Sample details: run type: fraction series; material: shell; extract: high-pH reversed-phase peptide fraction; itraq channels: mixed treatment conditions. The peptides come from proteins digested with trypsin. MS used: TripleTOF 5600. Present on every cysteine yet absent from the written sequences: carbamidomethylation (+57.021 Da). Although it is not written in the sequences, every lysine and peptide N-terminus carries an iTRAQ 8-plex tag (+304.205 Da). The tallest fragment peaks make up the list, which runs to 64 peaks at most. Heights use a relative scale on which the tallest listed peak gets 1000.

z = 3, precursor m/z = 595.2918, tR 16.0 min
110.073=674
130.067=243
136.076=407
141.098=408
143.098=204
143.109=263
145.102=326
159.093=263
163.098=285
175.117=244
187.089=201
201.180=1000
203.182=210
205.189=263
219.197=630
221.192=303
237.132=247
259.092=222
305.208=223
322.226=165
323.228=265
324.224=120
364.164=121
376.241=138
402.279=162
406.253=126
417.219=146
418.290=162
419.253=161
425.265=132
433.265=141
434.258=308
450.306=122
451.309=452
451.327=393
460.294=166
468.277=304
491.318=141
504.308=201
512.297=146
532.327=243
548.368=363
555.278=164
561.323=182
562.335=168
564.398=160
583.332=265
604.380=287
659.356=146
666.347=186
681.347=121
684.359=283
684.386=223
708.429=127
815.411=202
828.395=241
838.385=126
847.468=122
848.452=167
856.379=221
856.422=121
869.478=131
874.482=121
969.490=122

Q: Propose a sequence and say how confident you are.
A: YSEN[Deamidated]GLMTASHLR
Confidence in the match: very likely, 95%

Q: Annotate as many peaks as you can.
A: {"y1": 175.117, "y3": 425.265, "y4": 512.297, "y5": 583.332, "y6": 684.386, "y7": 815.411, "b1": 468.277, "b3": 684.359, "b5": 856.379, "b6": 969.490, "b3-H2O": 666.347, "b5-H2O": 838.385, "int(LMTA)": 417.219, "imm H": 110.073, "imm Y": 136.076, "tag ion": 305.208}

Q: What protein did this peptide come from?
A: Phosphoinositide phospholipase C (Ahy_A10g049788, A0A445B7X5), residues 34 to 46; number of other genes with the same peptide: 1.

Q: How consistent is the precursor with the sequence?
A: The deviation from the calculated m/z of 595.3032 is -19.1 ppm.

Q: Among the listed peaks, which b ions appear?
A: b1, b3, b5 and b6.